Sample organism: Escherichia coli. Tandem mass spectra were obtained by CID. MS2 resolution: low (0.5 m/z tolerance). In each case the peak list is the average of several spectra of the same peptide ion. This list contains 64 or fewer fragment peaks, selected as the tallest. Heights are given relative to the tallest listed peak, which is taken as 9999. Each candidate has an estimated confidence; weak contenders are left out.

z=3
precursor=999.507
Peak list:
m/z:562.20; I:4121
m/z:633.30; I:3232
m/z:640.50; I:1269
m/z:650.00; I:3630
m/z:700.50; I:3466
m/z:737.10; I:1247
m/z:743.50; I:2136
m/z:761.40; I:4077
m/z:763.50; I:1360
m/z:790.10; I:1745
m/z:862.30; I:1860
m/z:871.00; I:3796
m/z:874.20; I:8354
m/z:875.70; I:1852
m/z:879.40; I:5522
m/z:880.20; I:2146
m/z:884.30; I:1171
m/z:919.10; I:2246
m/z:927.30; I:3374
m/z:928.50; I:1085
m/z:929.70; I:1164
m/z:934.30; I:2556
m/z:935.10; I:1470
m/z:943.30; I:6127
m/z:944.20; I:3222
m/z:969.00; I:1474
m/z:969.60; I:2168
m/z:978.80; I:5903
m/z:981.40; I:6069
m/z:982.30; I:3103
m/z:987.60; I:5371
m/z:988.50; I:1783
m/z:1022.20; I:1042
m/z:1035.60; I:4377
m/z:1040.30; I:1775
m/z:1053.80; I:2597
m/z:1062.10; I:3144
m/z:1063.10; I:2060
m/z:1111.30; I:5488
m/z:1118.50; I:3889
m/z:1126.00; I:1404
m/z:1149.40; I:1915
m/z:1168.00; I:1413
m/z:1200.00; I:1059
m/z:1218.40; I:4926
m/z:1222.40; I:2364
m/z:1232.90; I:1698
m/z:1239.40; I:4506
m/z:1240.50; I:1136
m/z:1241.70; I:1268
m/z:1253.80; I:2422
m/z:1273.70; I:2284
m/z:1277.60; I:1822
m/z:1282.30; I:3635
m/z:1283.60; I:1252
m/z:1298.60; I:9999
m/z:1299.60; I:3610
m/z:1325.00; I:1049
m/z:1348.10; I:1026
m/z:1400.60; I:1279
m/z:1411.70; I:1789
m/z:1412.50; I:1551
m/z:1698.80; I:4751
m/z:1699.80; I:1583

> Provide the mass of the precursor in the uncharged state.
Neutral mass = 3 × (m/z − 1.00728) = 2995.499 Da.

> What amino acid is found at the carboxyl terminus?
The residue is arginine (R).

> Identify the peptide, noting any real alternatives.
ESILAGEQVLAGAGDDATPTLLLQAEEER (prob. 99%)

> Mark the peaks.
* 562.20 = y4
* 633.30 = y5 +A
* 761.40 = y6 +Q
* 874.20 = y7 +L
* 987.60 = y8 +L
* 1298.60 = y11 +PTL
* 650.00 = y11 2+
* 879.40 = y16 2+
* 943.30 = y18 2+ +GA
* 978.80 = y19 2+ +A
* 1035.60 = y20 2+ +L
* 1149.40 = y22 2+ +QV
* 1277.60 = y25 2+ +AGE
* 927.30 = b9
* 1239.40 = b13
* 1698.80 = b18
* 1062.10 = b22 2+
* 1118.50 = b23 2+ +L
* 1218.40 = b25 2+ +QA
* 1273.70 = b26-H2O 2+
* 700.50 = b7 or y12 2+
* 1411.70 = b15 or b28 2+
* 988.50 = y8 13C
* 1240.50 = b13 13C
* 1299.60 = y11 13C
* 1699.80 = b18 13C

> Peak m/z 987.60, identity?
The ion y8 gives the peak at m/z 987.60; it corresponds to the last 8 residues (LLQAEEER), charge 1+.

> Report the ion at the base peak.
m/z 1298.60 is identified as y11, representing the last 11 residues (PTLLLQAEEER), charge 1+.

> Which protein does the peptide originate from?
Lysophospholipase L2 (pldB, P07000), residues 243 to 271.